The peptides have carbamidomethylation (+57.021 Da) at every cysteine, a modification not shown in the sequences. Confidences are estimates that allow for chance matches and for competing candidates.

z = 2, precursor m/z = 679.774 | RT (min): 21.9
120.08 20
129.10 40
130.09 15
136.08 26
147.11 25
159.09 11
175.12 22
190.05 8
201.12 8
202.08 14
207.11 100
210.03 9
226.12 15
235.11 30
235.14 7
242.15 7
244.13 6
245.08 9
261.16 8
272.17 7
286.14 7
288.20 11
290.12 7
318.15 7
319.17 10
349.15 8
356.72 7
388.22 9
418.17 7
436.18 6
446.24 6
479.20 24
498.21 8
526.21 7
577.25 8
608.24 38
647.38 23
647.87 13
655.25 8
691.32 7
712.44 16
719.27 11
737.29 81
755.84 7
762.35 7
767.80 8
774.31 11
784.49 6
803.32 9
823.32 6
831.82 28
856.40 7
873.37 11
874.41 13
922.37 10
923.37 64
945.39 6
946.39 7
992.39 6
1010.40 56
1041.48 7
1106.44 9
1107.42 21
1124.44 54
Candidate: SFNSWEECGSR (99%)
Theoretical neutral mass: 1357.5357 Da
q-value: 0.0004
Order taken from the database: S1-F2, G9-S10
Peak labels: 207.11 = a_2; 737.29 = y_6; 923.37 = y_7; 1010.40 = y_8; 1124.44 = y_9; 608.24 = y_5; 235.11 = b_2; 479.20 = y_4; 175.12 = y_1; 1107.42 = y_9-NH3; 120.08 = immonium F; 202.08 = internal NS; 159.09 = immonium W; 719.27 = y_6-H2O; 319.17 = y_3; 1106.44 = y_9-H2O; 349.15 = b_3; 418.17 = b_4-H2O; 436.18 = b_4; 992.39 = y_8-H2O

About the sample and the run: Protein cleavage by trypsin. MS2 fragmentation method: HCD.